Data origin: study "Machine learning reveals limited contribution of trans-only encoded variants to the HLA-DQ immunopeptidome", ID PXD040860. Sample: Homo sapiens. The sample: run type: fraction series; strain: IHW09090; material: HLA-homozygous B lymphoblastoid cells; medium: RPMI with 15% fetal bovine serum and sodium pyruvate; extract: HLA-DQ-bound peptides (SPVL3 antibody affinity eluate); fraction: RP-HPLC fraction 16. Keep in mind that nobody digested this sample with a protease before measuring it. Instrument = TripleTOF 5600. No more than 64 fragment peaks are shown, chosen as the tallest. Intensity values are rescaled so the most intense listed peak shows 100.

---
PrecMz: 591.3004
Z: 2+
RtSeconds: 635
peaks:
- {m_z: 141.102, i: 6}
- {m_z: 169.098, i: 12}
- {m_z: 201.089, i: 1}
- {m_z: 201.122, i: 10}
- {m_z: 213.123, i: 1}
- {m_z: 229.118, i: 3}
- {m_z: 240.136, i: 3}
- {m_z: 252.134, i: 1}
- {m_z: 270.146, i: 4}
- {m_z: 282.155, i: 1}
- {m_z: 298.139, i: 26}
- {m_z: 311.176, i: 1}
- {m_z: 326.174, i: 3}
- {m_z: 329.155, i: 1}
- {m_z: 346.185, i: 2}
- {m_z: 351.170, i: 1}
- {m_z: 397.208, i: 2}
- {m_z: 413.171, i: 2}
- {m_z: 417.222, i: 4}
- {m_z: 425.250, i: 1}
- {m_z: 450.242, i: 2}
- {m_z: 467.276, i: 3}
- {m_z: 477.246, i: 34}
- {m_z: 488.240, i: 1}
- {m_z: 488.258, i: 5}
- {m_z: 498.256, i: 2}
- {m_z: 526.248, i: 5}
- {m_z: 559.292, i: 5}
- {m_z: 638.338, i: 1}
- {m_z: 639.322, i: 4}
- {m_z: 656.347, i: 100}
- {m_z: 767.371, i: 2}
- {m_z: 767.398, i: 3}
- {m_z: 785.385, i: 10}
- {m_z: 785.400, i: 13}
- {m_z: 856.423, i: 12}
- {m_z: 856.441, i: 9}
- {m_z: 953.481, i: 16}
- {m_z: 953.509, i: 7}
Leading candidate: DLPAEPAAARGGG
Reliability: confident, 99%
Also possible: n/a
Molecular formula: C49H80N16O18 | Monoisotopic mass: 1180.5836 Da | Mass error: +2.2 ppm | Intensity explained: 85% | Bond coverage: 8 of 12 | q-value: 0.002 | Protein match: Xylosyltransferase 1 (XYLT1, Q86Y38) | Measured neutral mass: 1180.586 Da
Identified fragments:
- y_8, 656.347
- y_11²⁺, 477.246
- int PAE, 298.139
- y_11, 953.481
- int PA, 169.098
- y_10, 856.423
- y_9, 785.385
- a_2, 201.122
- int PA-CO, 141.102
- y_7, 559.292
- b_5, 526.248
- y_6, 488.258
- y_5, 417.222
- y_8-NH3, 639.322
- b_2, 229.118
- int PAAAR, 467.276
- int PAA, 240.136
- b_3, 326.174
- b_4, 397.208
- y_9-H2O, 767.371
- a_5, 498.256
- y_4, 346.185
- b_10-NH3²⁺, 488.240
- int AE, 201.089
- y_4-NH3, 329.155